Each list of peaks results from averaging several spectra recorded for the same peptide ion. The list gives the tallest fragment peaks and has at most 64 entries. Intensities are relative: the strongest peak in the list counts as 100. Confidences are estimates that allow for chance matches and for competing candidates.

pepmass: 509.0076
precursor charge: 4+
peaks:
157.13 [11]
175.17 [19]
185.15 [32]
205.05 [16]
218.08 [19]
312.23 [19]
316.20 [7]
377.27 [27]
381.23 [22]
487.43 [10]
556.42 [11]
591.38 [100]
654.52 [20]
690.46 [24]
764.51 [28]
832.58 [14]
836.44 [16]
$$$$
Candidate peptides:
1. DHGVISVPDVSYHHITEK (confidence 0.60)
Annotation: 205.05: b4^2; 377.27: y3; 381.23: a4; 591.38: b6-H2O; 654.52: y11-H2O^2; 690.46: b7-H2O; 764.51: y6

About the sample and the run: This one is from Zea mays. Fragmented using HCD. Fragment m/z values are accurate only to about 0.5.